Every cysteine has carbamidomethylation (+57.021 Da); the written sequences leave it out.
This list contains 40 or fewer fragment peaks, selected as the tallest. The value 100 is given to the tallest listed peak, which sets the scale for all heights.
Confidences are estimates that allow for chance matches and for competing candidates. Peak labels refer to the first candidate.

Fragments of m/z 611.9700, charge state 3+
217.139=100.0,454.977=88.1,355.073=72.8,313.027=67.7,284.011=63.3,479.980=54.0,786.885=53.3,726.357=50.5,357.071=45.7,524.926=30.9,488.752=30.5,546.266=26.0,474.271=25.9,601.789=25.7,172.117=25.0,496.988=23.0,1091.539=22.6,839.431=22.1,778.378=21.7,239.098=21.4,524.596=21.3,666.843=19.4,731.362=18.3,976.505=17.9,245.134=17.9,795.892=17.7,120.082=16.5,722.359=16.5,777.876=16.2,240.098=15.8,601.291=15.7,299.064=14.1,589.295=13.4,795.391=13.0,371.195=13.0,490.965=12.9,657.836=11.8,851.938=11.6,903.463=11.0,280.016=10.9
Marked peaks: y4+ (474.27), y5+ +D (589.30), y6+ +H (726.36), y7+ +I (839.43), y8+ +H (976.51), y8++ (488.75), y9+ +N(+0.98) (1091.54), y9++ (546.27), y11++ +LQ (666.84), y12++ +E (731.36), y13++ +Q (795.39), y14++ +I (851.94), b2+ +MI (245.13), y10-H2O++ (601.29), y10-NH3++ (601.79), y11-H2O++ (657.84), y12-H2O++ (722.36), y13-NH3++ (786.89), a2+ (217.14), int(IQE) (371.20), y13++ iso1 (795.89)
Putative peptide: MIQELQN(+0.98)HIHDEGLR [90%]
Molecular formula: C77H124N24O26S
Backbone bonds with an ion: 10 of 14
Observed mass: 1832.888 Da

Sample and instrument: The specimen is from Homo sapiens. Fragmentation used: HCD.